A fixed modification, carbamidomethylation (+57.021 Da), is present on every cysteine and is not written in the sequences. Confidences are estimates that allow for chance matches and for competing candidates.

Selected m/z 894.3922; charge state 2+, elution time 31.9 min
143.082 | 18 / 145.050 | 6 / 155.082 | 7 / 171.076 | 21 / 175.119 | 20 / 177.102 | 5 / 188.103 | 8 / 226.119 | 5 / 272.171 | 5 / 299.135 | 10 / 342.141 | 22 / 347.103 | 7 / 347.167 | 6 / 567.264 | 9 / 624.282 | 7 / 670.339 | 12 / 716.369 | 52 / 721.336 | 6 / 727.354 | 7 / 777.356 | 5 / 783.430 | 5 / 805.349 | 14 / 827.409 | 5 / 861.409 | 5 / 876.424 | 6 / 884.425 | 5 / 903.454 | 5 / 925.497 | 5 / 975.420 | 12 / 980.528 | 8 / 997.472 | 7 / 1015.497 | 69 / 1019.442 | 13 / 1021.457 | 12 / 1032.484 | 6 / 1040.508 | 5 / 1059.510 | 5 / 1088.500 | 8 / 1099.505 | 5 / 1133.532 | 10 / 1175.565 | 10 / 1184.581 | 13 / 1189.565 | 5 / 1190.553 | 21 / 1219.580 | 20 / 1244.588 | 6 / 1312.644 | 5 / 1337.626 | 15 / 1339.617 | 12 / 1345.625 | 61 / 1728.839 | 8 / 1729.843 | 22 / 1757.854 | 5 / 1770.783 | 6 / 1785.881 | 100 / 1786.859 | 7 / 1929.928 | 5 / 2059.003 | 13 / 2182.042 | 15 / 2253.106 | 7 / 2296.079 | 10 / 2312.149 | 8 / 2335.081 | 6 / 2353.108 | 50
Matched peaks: y1 (175.12), y2 (272.17), y5 (670.34), y6 (783.43), y8 (925.50), y9 (1040.51), y11 (1184.58), y12 (1312.64), y13²⁺ (721.34), b3 (347.10), y14-NH3²⁺ (777.36)
Matches:
1. CGEEQGSDAALHFNPR [very likely]
Modifications: only the fixed ones
Formula: C73H110N24O27S
Calculated monoisotopic mass: 1786.7693 Da
Precursor mass error: +0.3 ppm
Share of listed intensity explained: 10%
Protein: Galectin-7 (LGALS7, P47929)
Position in protein: 39-54
Protein's organism: Homo sapiens
Cleavage: one end was not made by the enzyme
Order not shown by the fragments: C1-E3, G6-S7, H12-N14

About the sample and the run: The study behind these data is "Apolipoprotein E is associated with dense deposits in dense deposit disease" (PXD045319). Sampled organism(s): Homo sapiens. Experimental condition: material: laser-microdissected glomeruli (FFPE kidney biopsy); clinical group: dense deposit disease. Digested with trypsin.